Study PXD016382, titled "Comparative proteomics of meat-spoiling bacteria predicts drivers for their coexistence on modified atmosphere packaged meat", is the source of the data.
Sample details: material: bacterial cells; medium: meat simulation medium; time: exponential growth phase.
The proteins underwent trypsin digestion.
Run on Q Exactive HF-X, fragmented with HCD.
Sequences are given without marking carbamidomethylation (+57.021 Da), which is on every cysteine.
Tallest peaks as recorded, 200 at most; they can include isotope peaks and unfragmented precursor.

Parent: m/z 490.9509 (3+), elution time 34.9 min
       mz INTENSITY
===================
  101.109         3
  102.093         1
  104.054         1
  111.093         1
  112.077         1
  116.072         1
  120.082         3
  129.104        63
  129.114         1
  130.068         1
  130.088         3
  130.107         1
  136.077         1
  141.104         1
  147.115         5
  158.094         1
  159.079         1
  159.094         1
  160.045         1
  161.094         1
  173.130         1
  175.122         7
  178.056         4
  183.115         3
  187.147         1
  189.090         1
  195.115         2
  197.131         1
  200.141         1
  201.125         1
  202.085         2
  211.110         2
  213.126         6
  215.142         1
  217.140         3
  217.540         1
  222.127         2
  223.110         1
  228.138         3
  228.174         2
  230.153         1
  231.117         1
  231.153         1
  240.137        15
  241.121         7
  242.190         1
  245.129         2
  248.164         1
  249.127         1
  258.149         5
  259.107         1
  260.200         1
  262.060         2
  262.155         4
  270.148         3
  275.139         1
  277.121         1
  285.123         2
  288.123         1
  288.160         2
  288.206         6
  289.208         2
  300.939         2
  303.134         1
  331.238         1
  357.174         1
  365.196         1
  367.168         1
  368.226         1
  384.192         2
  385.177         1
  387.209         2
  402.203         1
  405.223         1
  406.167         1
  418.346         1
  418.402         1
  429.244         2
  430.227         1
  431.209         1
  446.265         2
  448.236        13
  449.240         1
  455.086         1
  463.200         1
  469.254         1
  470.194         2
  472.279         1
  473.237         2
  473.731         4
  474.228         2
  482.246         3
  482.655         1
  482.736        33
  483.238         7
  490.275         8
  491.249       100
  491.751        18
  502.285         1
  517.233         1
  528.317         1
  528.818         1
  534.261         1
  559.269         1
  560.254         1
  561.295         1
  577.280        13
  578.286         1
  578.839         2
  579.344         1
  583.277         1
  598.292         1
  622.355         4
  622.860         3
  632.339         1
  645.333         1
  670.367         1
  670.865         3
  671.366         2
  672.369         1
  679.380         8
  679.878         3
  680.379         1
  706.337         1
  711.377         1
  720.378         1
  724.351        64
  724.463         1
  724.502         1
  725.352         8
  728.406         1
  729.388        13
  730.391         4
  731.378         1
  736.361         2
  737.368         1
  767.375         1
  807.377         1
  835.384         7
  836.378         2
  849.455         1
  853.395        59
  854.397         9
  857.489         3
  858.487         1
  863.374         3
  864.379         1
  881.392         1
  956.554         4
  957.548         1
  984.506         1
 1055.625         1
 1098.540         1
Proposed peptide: INSTVVKPAN(deam)DAIK
Confidence in the match: fairly confident
Calculated monoisotopic mass: 1469.8090 Da | Error: +14.9 ppm | Intensity explained: 22% | Cleavages seen: 13 of 13 | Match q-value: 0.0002 | Precursor neutral mass: 1469.831 Da | Order not fixed by the main ion series: none
Matched peaks:
101.109	immonium K
129.104	y1-H2O
130.088	y1-NH3
147.115	y1
200.141	a2
211.110	b2-NH3
228.138	b2
242.190	y2-H2O
260.200	y2
331.238	y3
365.196	y7 2+
429.244	y8 2+
446.265	y4
528.317	y10 2+
528.818	y10 2+ iso1
561.295	y5
578.839	y11 2+
579.344	y11 2+ iso1
622.355	y12 2+
622.860	y12 2+ iso1
632.339	y6
670.367	y13-H2O 2+
670.865	y13-NH3 2+
671.366	y13-NH3 2+ iso1
679.380	y13 2+
679.878	y13 2+ iso1
680.379	y13 2+ iso2
711.377	y7-H2O
729.388	y7
730.391	y7 iso1
857.489	y8
858.487	y8 iso1
956.554	y9
1055.625	y10